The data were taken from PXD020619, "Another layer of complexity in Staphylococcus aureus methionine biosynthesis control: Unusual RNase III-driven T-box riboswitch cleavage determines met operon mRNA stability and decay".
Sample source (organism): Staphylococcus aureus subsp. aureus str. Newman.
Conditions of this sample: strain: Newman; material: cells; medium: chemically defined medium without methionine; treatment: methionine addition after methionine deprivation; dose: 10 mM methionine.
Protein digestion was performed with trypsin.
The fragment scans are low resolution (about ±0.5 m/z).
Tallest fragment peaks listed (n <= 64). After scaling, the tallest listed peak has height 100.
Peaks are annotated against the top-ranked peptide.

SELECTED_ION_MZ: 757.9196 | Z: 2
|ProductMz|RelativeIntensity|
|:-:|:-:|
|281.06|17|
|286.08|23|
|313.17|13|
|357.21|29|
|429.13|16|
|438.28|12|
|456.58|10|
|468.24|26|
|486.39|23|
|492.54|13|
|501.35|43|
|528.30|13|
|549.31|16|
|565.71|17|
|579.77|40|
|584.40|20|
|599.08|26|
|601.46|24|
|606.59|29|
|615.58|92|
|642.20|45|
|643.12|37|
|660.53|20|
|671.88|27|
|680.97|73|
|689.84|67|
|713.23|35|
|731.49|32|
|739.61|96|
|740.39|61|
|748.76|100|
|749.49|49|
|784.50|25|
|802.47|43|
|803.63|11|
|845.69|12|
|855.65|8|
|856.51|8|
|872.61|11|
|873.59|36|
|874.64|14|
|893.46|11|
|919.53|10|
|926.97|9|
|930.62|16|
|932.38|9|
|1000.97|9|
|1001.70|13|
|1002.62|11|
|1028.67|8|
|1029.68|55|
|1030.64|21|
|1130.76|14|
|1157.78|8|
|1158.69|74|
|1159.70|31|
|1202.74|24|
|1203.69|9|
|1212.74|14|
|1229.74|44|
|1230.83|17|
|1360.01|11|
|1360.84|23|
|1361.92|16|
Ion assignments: 286.08 [y2] | 357.21 [y3] | 486.39 [y4] | 642.20 [y6] | 713.23 [y7] | 784.50 [y8] | 492.54 [y10++] | 689.84 [y13++] | 660.53 [b5] | 731.49 [b6] | 802.47 [b7] | 873.59 [b8] | 930.62 [b9] | 1029.68 [b10] | 1158.69 [b11] | 1229.74 [b12] | 615.58 [b12++] | 1360.84 [b13] | 468.24 [y4-H2O] | 1001.70 [a10] | 680.97 [b13++ or y13-H2O++] | 1212.74 [y12 or b12-NH3] | 748.76 [p-H2O++] | 803.63 [b7 iso1] | 874.64 [b8 iso1] | 1030.64 [b10 iso1] | 1159.70 [b11 iso1] | 1230.83 [b12 iso1] | 1361.92 [b13 iso1]
Peptide: K(+8)R(+10)QTQAAAGVEAMK(+8)
Confidence in the match: 0.99
PTMs: a heavy SILAC label on K1, a heavy SILAC label on R2 and a heavy SILAC label on K14; Elemental formula: C43[13C]18H109N13[15N]8O20S; Theoretical neutral mass: 1513.8245 Da; Bond coverage: 11 of 13; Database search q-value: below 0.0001; Observed mass: 1513.825 Da; Order not shown by the fragments: R2-T4